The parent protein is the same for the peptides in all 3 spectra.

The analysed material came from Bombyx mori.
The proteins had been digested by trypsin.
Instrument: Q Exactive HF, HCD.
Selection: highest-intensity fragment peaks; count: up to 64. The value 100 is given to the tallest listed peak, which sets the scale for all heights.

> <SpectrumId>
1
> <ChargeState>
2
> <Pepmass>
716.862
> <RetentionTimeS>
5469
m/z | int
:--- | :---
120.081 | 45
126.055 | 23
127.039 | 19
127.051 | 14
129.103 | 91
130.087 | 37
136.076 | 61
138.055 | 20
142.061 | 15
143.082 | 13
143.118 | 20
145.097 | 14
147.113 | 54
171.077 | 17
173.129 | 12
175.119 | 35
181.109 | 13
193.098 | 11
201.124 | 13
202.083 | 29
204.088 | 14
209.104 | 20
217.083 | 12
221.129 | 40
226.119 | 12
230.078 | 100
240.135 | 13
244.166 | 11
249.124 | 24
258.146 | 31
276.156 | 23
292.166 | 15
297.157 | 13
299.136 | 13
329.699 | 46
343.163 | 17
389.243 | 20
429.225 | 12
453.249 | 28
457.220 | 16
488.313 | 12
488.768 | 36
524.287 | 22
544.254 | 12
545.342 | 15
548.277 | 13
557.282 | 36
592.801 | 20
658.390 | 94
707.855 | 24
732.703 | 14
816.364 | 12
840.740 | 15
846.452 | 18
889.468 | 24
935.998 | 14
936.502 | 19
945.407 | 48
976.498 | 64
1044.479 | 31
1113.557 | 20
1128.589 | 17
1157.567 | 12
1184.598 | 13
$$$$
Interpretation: TFAHSSANEVLEK
Assignment confidence: almost certain
Peak annotations: 120.081 imm F; 129.103 y1-18; 130.087 y1-17; 147.113 y1; 221.129 a2; 249.124 b2; 258.146 y2-18; 276.156 y2; 292.166 a3; 343.163 int NEV; 389.243 y3; 429.225 a4; 457.220 b4; 488.313 y4; 544.254 b5; 548.277 y10-18^2; 557.282 y10^2; 592.801 y11^2; 707.855 prec-18^2; 816.364 b8; 889.468 y8; 945.407 b9; 976.498 y9; 1044.479 b10; 1113.557 y10; 1157.567 b11; 1184.598 y11

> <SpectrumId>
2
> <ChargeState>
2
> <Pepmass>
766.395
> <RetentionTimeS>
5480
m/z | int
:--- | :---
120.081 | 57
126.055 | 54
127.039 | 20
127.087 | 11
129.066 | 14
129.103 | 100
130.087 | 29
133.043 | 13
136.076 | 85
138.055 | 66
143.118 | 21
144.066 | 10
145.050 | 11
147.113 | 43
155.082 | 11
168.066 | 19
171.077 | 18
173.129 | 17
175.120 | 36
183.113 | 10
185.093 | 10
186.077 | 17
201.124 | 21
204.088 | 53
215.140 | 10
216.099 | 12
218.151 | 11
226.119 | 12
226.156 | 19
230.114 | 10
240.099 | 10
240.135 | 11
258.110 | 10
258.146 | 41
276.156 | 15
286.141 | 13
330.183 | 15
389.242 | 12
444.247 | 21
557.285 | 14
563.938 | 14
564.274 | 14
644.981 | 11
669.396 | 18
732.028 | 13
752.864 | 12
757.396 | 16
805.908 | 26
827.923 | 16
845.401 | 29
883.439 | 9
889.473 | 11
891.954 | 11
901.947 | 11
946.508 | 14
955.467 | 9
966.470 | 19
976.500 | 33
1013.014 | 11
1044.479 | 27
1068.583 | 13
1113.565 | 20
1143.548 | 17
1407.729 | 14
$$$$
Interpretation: VTFAHSSANEVLEK
Assignment confidence: almost certain
Peak annotations: 120.081 imm F; 129.103 y1-18; 130.087 y1-17; 147.113 y1; 173.129 a2; 183.113 b2-18; 201.124 b2; 258.146 y2-18; 276.156 y2; 330.183 b3-18; 389.242 y3; 557.285 y10^2; 757.396 prec-18^2; 889.473 y8; 976.500 y9; 1044.479 b10; 1113.565 y10; 1143.548 b11

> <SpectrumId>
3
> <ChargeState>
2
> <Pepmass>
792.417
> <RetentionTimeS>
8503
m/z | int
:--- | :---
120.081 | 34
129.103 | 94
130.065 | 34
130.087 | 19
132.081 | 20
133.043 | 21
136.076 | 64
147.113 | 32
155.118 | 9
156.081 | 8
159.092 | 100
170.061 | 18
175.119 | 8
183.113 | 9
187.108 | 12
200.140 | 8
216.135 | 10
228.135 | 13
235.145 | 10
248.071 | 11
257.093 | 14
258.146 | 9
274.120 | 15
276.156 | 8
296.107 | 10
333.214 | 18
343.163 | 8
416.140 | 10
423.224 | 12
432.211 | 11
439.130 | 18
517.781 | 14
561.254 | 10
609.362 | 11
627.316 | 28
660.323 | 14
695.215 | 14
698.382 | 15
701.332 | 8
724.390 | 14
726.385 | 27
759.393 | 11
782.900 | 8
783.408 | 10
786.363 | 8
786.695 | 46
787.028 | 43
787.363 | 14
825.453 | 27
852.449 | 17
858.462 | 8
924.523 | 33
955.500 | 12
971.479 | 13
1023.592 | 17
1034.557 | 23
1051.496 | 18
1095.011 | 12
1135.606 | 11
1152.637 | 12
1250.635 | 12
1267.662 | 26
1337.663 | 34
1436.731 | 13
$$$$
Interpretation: TSKDEVVVVGFFEK
Assignment confidence: almost certain
Peak annotations: 120.081 imm F; 129.103 y1-18; 130.087 y1-17; 147.113 y1; 258.146 y2-18; 276.156 y2; 423.224 y3; 432.211 b4; 561.254 b5; 627.316 y5; 660.323 b6; 698.382 y12^2; 726.385 y6; 759.393 b7; 825.453 y7; 858.462 b8; 924.523 y8; 1023.592 y9; 1135.606 y10-17; 1152.637 y10; 1250.635 y11-17; 1267.662 y11

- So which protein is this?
  Protein disulfide-isomerase (erp57, Q587N3).

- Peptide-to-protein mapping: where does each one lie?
  TSKDEVVVVGFFEK (147-160), VTFAHSSANEVLEK (179-192), TFAHSSANEVLEK (180-192).

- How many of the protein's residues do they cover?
  A total of 28 of 491 residues (6%).